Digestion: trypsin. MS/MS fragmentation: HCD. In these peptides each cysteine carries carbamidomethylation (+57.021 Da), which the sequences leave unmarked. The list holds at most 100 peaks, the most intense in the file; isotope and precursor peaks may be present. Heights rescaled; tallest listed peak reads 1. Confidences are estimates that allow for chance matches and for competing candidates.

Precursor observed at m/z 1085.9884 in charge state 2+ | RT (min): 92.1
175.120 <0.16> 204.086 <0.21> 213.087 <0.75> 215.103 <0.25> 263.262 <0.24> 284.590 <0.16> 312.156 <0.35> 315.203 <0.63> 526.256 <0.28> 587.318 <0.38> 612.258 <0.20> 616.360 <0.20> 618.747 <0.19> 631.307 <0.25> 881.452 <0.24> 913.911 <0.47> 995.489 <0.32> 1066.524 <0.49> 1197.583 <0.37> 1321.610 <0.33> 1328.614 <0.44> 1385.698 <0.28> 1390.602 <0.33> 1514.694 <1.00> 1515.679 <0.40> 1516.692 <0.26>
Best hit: VDMPDVGEMMANFFGGSAPAK
Match probability: 0.90
Mods: none; Calculated monoisotopic mass: 2169.9533 Da; Matched intensity: 57%; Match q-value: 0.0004; Stretches of unproven order: V1-D2, M3-V6, G7-E8, G15-A18, P19-K21
Fragment annotation:
213.087: internal PD
215.103: b2
312.156: internal PDV
315.203: y3
587.318: y7
881.452: y9
995.489: y10
1066.524: y11
1197.583: y12
1328.614: y13
1514.694: y15